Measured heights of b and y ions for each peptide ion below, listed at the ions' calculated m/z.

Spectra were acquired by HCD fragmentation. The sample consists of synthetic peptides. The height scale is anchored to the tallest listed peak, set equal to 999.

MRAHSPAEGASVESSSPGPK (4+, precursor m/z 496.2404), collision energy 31
147.113, 463 "y1"
166.086, 110 "b4^3"
243.140, 120 "y5^2"
244.166, 163 "y2"
301.187, 76 "y3"
330.172, 69 "y7^2"
376.187, 132 "b7^2"
398.240, 588 "y4"
440.708, 264 "b8^2"
469.219, 805 "b9^2"
485.272, 210 "y5"
487.743, 172 "y10^2"
504.738, 777 "b10^2"
548.254, 634 "b11^2"
572.304, 332 "y6"
580.265, 51 "b18^3"
583.277, 223 "b5"
597.788, 95 "b12^2"
659.336, 999 "y7"
662.309, 67 "b13^2"
751.367, 67 "b7"
788.378, 889 "y8"
880.409, 53 "b8"
887.447, 111 "y9"

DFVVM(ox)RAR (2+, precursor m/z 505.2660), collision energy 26
175.119, 154 "y1"
246.156, 37 "y2"
263.103, 207 "b2"
362.171, 120 "b3"
374.218, 42 "y6^2"
447.753, 999 "y7^2"
461.239, 30 "b4"
549.293, 36 "y4"
648.361, 46 "y5"
835.413, 39 "b7"

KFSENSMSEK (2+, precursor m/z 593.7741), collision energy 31
147.113, 314 "y1"
276.171, 158 "b2"
363.187, 171 "y3"
695.303, 148 "y6"
824.345, 162 "y7"
824.361, 162 "b7"
911.378, 999 "y8"
911.393, 999 "b8"
1040.435, 220 "b9"
1058.446, 811 "y9"

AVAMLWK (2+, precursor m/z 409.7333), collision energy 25
147.113, 22 "y1"
171.113, 278 "b2"
242.150, 38 "b3"
289.162, 2 "y4^2"
324.681, 11 "y5^2"
333.192, 105 "y2"
373.190, 6 "b4"
374.215, 25 "y6^2"
446.276, 76 "y3"
486.274, 3 "b5"
577.317, 109 "y4"
648.354, 999 "y5"
747.422, 45 "y6"

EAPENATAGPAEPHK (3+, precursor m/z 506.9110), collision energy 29
147.113, 242 "y1"
201.087, 158 "b2"
284.172, 93 "y2"
339.682, 646 "y6^2"
368.193, 633 "y7^2"
381.224, 270 "y3"
403.711, 181 "y8^2"
454.235, 141 "y9^2"
489.754, 158 "y10^2"
510.267, 135 "y4"
546.775, 157 "y11^2"
581.304, 265 "y5"
611.297, 212 "y12^2"
659.823, 999 "y13^2"
678.357, 605 "y6"
735.378, 451 "y7"
806.416, 344 "y8"
907.463, 118 "y9"

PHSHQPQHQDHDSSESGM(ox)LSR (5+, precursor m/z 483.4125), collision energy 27
175.119, 85 "y1"
188.121, 38 "y3^2"
235.119, 171 "b2"
261.639, 109 "y4^2"
262.151, 469 "y2"
290.150, 49 "y5^2"
294.138, 136 "b5^2"
322.151, 19 "b3"
333.666, 39 "y6^2"
375.235, 999 "y3"
406.694, 56 "b7^2"
441.703, 65 "y8^2"
443.866, 17 "b11^3"
459.210, 66 "b4"
475.223, 20 "b8^2"
482.208, 109 "b12^3"
511.219, 173 "b13^3"
522.270, 175 "y4"
534.558, 169 "y14^3"
540.230, 131 "b14^3"
577.245, 157 "y15^3"
579.292, 115 "y5"
583.244, 299 "b15^3"
587.268, 54 "b5"
596.766, 37 "b10^2"
612.254, 129 "b16^3"
631.262, 356 "b17^3"
665.295, 21 "b11^2"
666.324, 58 "y6"
680.273, 27 "b18^3"
722.809, 51 "b12^2"
766.325, 41 "b13^2"
801.334, 56 "y14^2"
809.841, 28 "b14^2"
874.362, 28 "b15^2"
946.389, 70 "b17^2"

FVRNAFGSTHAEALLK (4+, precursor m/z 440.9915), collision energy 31
147.113, 999 "y1"
187.144, 53 "y3^2"
202.126, 36 "b3^2"
247.144, 45 "b2"
259.148, 67 "b4^2"
260.197, 379 "y2"
294.666, 141 "b5^2"
373.281, 47 "y3"
391.232, 528 "y7^2"
403.245, 133 "b3"
444.318, 63 "y4"
485.272, 129 "y9^2"
505.607, 304 "y14^3"
513.783, 950 "y10^2"
517.288, 399 "b4"
538.630, 311 "y15^3"
573.361, 119 "y5"
587.317, 276 "y11^2"
588.325, 996 "b5"
594.799, 58 "b11^2"
644.398, 529 "y6"
659.320, 61 "b12^2"
694.839, 167 "b13^2"
735.394, 167 "b6"
751.381, 42 "b14^2"
781.457, 210 "y7"

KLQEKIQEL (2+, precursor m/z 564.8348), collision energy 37
132.102, 389 "y1"
242.186, 246 "b2"
261.145, 54 "y2"
370.245, 274 "b3"
370.737, 57 "b6^2"
389.203, 77 "y3"
434.766, 45 "b7^2"
499.287, 999 "b4"
627.382, 357 "b5"
630.382, 200 "y5"
740.466, 247 "b6"
759.425, 150 "y6"
868.525, 110 "b7"
887.483, 182 "y7"
997.568, 27 "b8"
1000.567, 108 "y8"

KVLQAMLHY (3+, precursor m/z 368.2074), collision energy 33
182.081, 240 "y1"
228.171, 134 "b2"
319.140, 999 "y2"
341.255, 322 "b3"
432.224, 291 "y3"
540.350, 49 "b5"
563.265, 128 "y4"
634.302, 49 "y5"

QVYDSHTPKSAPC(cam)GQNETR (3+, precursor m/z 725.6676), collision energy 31
175.119, 49 "y1"
228.134, 302 "b2"
276.167, 322 "y2"
391.198, 28 "b3"
481.211, 999 "y8^2"
516.730, 48 "y9^2"
519.252, 47 "y4"
647.311, 32 "y5"
672.820, 379 "y12^2"
704.332, 320 "y6"
723.344, 191 "y13^2"
791.873, 49 "y14^2"
831.363, 53 "b7"
835.389, 257 "y15^2"
864.363, 232 "y7"
892.903, 195 "y16^2"
928.416, 47 "b8"
950.418, 37 "b17^2"
961.416, 926 "y8"
974.434, 797 "y17^2"
1023.969, 51 "y18^2"
1032.453, 146 "y9"
1119.485, 224 "y10"
1214.580, 40 "b11"
1344.632, 185 "y12"

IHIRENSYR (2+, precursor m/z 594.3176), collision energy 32
175.119, 846 "y1"
251.150, 999 "b2"
338.182, 80 "y2"
364.234, 210 "b3"
412.704, 47 "y6^2"
425.214, 60 "y3"
425.730, 146 "b7^2"
469.246, 229 "y7^2"
507.262, 110 "b8^2"
520.335, 80 "b4"
537.776, 347 "y8^2"
539.257, 320 "y4"
649.378, 140 "b5"
668.300, 284 "y5"
763.421, 96 "b6"
824.401, 77 "y6"
850.453, 124 "b7"
937.485, 58 "y7"
1013.516, 394 "b8"

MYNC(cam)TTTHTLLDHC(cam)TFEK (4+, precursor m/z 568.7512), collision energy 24
147.113, 42 "y1"
276.155, 11 "y2"
295.111, 197 "b2"
409.154, 27 "b3"
411.184, 68 "y6^2"
467.559, 14 "y11^3"
468.698, 17 "y7^2"
501.242, 9 "y12^3"
524.271, 22 "y4"
525.240, 21 "y8^2"
530.234, 20 "b13^3"
534.924, 16 "y13^3"
555.721, 6 "b9^2"
568.607, 224 "y14^3"
569.185, 130 "b4"
581.782, 17 "y9^2"
612.263, 11 "b10^2"
617.260, 6 "b15^3"
621.950, 189 "y15^3"
632.306, 38 "y10^2"
659.965, 999 "y16^3"
666.283, 12 "b16^3"
684.302, 44 "y5"
700.835, 48 "y11^2"
714.319, 885 "y17^3"
726.318, 14 "b12^2"
751.359, 53 "y12^2"
794.848, 8 "b13^2"
801.883, 85 "y13^2"
821.361, 16 "y6"
852.406, 187 "y14^2"
925.387, 11 "b15^2"
932.422, 104 "y15^2"
936.388, 20 "y7"
989.443, 29 "y16^2"
998.921, 9 "b16^2"
1049.472, 12 "y8"
1263.604, 6 "y10"

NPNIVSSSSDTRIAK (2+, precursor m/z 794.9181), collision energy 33
147.113, 542 "y1"
212.103, 755 "b2"
326.146, 476 "b3"
439.230, 361 "b4"
737.897, 360 "y14^2"
964.506, 383 "y9"
1051.538, 808 "y10"
1150.606, 999 "y11"
1263.690, 303 "y12"
1377.733, 215 "y13"

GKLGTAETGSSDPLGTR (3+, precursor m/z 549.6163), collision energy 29
175.119, 39 "y1"
186.124, 110 "b2"
272.166, 545 "y5^2"
276.167, 18 "y2"
299.208, 27 "b3"
329.182, 11 "b7^2"
329.680, 49 "y6^2"
333.188, 227 "y3"
356.229, 12 "b4"
373.196, 13 "y7^2"
379.706, 9 "b8^2"
408.217, 10 "b9^2"
416.712, 7 "y8^2"
446.272, 154 "y4"
451.733, 12 "b10^2"
457.277, 24 "b5"
495.746, 19 "y10^2"
528.314, 49 "b6"
543.325, 999 "y5"
552.762, 31 "b12^2"
646.310, 9 "y13^2"
657.357, 100 "b7"
658.352, 180 "y6"
686.341, 8 "b15^2"
731.363, 13 "y15^2"
745.384, 152 "y7"
758.404, 61 "b8"
815.426, 70 "b9"
832.416, 82 "y8"
889.437, 89 "y9"
902.458, 42 "b10"
989.490, 17 "b11"
990.485, 42 "y10"
1104.517, 119 "b12"